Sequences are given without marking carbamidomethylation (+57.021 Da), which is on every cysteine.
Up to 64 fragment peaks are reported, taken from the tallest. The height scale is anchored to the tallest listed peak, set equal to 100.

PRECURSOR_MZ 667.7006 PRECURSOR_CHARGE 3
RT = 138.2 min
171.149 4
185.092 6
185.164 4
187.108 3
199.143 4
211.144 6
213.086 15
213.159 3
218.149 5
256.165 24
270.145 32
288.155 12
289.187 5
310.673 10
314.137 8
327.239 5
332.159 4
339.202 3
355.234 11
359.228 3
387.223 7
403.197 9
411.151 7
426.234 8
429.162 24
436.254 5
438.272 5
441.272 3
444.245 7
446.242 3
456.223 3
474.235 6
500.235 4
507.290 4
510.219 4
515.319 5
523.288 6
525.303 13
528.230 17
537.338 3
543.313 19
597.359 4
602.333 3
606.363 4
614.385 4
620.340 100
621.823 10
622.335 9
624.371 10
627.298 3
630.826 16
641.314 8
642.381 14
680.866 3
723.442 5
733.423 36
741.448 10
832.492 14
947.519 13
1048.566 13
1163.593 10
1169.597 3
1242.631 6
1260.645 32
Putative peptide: SSLVGVVVPDTDVLPSFAAK
Probability correct: 0.99
Also possible: -
Elemental formula: C91H149N21O29
Precursor mass error: -1.5 ppm
Intensity explained: 89%
Bond coverage: 16 of 19
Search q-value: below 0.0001
Protein's organism: Homo sapiens
Precursor neutral mass: 2000.080 Da
Residues whose order the peaks leave open: S1-L3, A19-K20
Identified fragments:
m/z 171.149: internal VV-CO
m/z 185.092: internal PS
m/z 185.164: internal LV-CO
m/z 199.143: internal VV
m/z 211.144: internal LP
m/z 213.086: internal PD
m/z 213.159: internal LV
m/z 218.149: y(2)
m/z 256.165: internal VGV
m/z 270.145: b(3)-H2O
m/z 288.155: b(3)
m/z 289.187: y(3)
m/z 310.673: y(6) 2+
m/z 314.137: internal PDT
m/z 332.159: internal PSF
m/z 355.234: internal VGVV
m/z 359.228: a(4)
m/z 387.223: b(4)
m/z 403.197: internal PSFA
m/z 426.234: b(5)-H2O
m/z 429.162: internal PDTD
m/z 436.254: y(4)
m/z 444.245: b(5)
m/z 474.235: internal PSFAA
m/z 515.319: a(6)
m/z 523.288: y(5)
m/z 525.303: b(6)-H2O
m/z 528.230: internal PDTDV
m/z 543.313: b(6)
m/z 602.333: y(6)-H2O
m/z 614.385: a(7)
m/z 620.340: y(6)
m/z 621.823: y(12)-H2O 2+
m/z 624.371: b(7)-H2O
m/z 630.826: y(12) 2+
m/z 641.314: internal PDTDVL
m/z 642.381: b(7)
m/z 723.442: b(8)-H2O
m/z 733.423: y(7)
m/z 741.448: b(8)
m/z 832.492: y(8)
m/z 947.519: y(9)
m/z 1048.566: y(10)
m/z 1163.593: y(11)
m/z 1169.597: b(12)
m/z 1242.631: y(12)-H2O
m/z 1260.645: y(12)

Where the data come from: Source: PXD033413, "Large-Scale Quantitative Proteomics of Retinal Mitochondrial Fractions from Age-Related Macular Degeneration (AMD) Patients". Sample source (organism): Homo sapiens. Digestion: trypsin. For these measurements the instrument was Orbitrap Fusion Lumos.